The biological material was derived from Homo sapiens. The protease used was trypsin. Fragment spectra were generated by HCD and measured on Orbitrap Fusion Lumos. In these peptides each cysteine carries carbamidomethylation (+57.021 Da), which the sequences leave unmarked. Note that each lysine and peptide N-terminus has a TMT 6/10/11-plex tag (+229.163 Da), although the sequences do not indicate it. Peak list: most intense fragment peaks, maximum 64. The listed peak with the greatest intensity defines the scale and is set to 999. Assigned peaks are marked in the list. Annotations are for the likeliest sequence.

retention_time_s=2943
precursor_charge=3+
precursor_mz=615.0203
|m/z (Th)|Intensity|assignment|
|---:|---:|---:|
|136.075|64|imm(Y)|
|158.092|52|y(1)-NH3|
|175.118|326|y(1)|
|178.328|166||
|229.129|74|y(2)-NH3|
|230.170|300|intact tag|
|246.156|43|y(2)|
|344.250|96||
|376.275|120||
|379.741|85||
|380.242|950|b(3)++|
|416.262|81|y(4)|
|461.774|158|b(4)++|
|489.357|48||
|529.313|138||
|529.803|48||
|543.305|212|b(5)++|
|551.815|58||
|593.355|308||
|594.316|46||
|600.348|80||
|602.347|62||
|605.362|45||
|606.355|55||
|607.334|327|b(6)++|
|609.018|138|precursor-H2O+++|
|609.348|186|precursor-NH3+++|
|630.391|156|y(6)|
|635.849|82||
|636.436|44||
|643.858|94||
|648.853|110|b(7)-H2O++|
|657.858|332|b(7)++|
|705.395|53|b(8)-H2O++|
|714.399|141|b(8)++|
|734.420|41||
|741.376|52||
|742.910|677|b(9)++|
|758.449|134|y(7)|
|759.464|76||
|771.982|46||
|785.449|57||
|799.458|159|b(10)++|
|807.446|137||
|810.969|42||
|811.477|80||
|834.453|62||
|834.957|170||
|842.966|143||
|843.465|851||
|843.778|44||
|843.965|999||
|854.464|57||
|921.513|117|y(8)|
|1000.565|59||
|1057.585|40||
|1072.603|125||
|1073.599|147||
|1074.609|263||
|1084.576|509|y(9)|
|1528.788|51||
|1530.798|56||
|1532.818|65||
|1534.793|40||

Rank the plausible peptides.
GKDYYQTLGLAR [confident, 99%]

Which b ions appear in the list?
b3, b4, b5, b6, b7, b8, b9 and b10.

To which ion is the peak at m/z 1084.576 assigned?
m/z 1084.576: y(9), the last 9 residues (YYQTLGLAR), charge 1+.

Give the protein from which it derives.
DnaJ homolog subfamily B member 1 (DNAJB1, P25685), residues 2 to 13.

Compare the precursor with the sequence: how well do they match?
theoretical_mz=615.0208; error=-0.8 ppm.